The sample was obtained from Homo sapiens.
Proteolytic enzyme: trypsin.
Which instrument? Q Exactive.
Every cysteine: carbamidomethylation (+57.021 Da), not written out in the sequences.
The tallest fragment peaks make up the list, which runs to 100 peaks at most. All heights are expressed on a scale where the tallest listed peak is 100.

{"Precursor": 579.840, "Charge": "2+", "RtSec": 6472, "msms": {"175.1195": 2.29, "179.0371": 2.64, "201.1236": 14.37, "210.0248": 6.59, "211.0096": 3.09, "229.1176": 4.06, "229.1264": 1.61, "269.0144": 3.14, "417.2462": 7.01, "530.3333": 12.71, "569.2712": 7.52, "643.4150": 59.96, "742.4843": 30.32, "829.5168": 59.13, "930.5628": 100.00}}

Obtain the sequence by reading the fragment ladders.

Precursor neutral mass is 1157.665 Da (m/z 579.840, charge state 2+).

Reading from the C-terminal end, the y series starts at water plus a proton (19.018):
y1 175.1195: +156.1017 = R
y3 417.2462: +242.1267 = possibly E + L/I, or K + N (order not shown)
y4 530.3333: +113.0871 = L/I
y5 643.4150: +113.0817 = L/I
y6 742.4843: +99.0693 = V
y7 829.5168: +87.0325 = S
y8 930.5628: +101.0460 = T
Mass difference, last y ion to MH+: 228.11 = possibly D + L/I, or E + V, or M + P (order not shown)

Reading, N- to C-terminus: {228.11}TSVLL{242.1267}R (unresolved stretches are given as masses). I and L are not distinguished.

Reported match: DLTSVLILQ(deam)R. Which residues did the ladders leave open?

- DL: calculated 228.111, observed 228.11
- LQ(deam): calculated 242.127, observed 242.1267
The peptide's calculated mass is 1157.666 Da.

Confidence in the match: 98%
Assigned peaks: y1 (175.1195), a2 (201.1236), b2 (229.1176), y3 (417.2462), y4 (530.3333), y5 (643.4150), y6 (742.4843), y7 (829.5168), y8 (930.5628)